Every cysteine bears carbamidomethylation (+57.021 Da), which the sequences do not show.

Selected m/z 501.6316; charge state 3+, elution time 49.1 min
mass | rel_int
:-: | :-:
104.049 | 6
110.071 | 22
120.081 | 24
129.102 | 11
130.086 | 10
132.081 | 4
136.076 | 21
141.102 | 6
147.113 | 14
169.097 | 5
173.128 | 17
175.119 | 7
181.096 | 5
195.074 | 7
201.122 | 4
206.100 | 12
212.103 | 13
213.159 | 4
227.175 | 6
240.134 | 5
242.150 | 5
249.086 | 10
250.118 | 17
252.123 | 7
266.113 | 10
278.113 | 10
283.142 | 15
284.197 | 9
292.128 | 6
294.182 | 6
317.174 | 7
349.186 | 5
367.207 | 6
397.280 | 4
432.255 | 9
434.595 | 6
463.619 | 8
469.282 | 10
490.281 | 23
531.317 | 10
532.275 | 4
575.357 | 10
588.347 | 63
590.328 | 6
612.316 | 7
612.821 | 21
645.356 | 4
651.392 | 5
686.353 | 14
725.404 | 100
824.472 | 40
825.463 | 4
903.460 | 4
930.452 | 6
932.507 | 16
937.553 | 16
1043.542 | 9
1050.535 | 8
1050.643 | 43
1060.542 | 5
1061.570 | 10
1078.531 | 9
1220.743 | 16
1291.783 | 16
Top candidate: NPAAVLLVHGVGTVR (0.99)
PTMs: none
Formula: C67H115N21O18
Calculated mass: 1501.8729 Da
Precursor mass error: +0.0 ppm
Bond coverage: 11 of 14
Taxon: Sordaria macrospora
Measured neutral mass: 1501.873 Da
Marked peaks:
110.071: imm H
141.102: internal PA-CO
169.097: internal PA
173.128: internal TV-CO
175.119: y1
195.074: b2-NH3
201.122: internal TV
212.103: b2
213.159: internal VL
227.175: internal LL
240.134: internal PAA
242.150: internal AAV
266.113: b3-NH3
283.142: b3
284.197: internal AVL
397.280: internal AVLL
432.255: y4
463.619: y14+++
469.282: y9++
575.357: y11++
588.347: y6
725.404: y7
824.472: y8
937.553: y9
1050.643: y10
1220.743: y12
1291.783: y13

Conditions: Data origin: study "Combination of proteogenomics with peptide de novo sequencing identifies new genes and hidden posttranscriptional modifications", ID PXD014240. Source species: Sordaria macrospora. The sample: strain: R19027 (wild type); genotype: wild type; genome: PRJNA391581; material: mycelium; time: 7 days; medium: BMM liquid medium; method: trypsin digestion, pH 8. The proteins were cleaved with trypsin.